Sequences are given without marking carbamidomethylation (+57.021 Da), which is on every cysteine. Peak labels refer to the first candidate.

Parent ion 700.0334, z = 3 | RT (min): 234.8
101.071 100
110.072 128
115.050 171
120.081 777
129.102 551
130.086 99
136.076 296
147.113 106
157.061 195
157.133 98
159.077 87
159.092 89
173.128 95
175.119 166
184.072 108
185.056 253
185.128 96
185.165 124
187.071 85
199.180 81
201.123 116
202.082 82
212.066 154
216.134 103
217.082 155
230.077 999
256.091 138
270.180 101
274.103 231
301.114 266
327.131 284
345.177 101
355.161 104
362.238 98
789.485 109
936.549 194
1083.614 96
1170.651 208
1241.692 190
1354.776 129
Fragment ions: {"230.077": "b2", "120.081": "imm F", "129.102": "y1-H2O", "301.114": "b3", "274.103": "internal SEG", "1170.651": "y10", "936.549": "y8", "1241.692": "y11", "217.082": "internal SE", "212.066": "b2-H2O", "256.091": "internal SEG-H2O", "1354.776": "y12", "201.123": "internal SL", "789.485": "y7", "147.113": "y1", "216.134": "internal SK", "270.180": "internal GVL", "130.086": "y1-NH3", "362.238": "y3", "157.133": "internal LA-CO", "1083.614": "y9", "185.128": "internal LA", "173.128": "internal SL-CO", "159.077": "internal AS", "187.071": "internal N[Deamidated]A", "202.082": "a2"}
Putative IDs:
1. NN[Deamidated]AASEGVLASFFNSLLSKK	65%
2. N[Deamidated]NAASEGVLASFFNSLLSKK	35%
Source protein: Cytoplasmic dynein 1 light intermediate chain 2 (DYNC1LI2, O43237) | Position in protein: 421-440 | Taxon: Homo sapiens | Observed mass: 2097.078 Da

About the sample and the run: The biological source of the sample is Homo sapiens. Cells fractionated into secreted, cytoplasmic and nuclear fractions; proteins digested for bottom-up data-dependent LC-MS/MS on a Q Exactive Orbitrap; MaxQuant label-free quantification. Conditions of this sample: material: primary fibroblasts; treatment: untreated control; extract: cytoplasmic fraction; method: LC-MS/MS data-dependent, Q Exactive, label-free. The digestion used trypsin. Spectra were acquired by HCD fragmentation.